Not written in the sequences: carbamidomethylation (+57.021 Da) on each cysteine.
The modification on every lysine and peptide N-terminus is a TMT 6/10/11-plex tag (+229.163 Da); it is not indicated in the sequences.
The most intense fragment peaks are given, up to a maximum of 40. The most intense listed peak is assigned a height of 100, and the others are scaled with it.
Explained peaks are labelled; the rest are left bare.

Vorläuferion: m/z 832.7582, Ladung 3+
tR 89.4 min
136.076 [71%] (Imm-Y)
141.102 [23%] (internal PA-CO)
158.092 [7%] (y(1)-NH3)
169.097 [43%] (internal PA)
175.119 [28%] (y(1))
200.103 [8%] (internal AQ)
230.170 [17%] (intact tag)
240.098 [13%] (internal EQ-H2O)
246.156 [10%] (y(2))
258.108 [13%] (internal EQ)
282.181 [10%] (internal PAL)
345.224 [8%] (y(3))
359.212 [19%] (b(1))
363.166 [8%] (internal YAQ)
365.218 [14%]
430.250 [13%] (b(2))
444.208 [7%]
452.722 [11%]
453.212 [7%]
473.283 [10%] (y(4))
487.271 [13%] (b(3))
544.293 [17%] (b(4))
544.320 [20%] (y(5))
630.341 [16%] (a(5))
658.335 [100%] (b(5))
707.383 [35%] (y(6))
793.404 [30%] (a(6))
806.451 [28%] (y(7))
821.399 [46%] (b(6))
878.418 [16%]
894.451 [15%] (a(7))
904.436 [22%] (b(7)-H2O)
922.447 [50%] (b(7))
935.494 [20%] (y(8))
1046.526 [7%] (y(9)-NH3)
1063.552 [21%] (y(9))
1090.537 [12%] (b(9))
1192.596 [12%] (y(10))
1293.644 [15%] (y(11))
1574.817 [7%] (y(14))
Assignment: EAGGNYTPALTEQEVYAQVAR
Conf.: secure
PTMs: only the fixed ones | Molecular formula: C106[13C]4H171N28[15N]O37 | Mass error: +1.3 ppm | Explained intensity: 93% | Backbone bonds with an ion: 19 of 20 | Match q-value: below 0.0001 | Protein: Paired amphipathic helix protein Sin3a (SIN3A, Q96ST3) | Residues: 344-364 | Neutral mass: 2495.253 Da

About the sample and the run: The biological source of the sample is Homo sapiens. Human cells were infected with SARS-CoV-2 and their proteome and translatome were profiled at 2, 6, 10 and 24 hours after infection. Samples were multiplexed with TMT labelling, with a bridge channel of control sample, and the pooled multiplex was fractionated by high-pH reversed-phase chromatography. Methanol/chloroform precipitation, urea lysis, LysC/trypsin digestion, C18 SepPak desalting, TMT labelling, pooling, high-pH reversed-phase fractionation (8 fractions); Q Exactive HF. The sample: run type: fraction series; material: cells; fraction: 2. Proteins were proteolysed with trypsin. For these measurements the instrument was Q Exactive HF and fragmentation was done by HCD.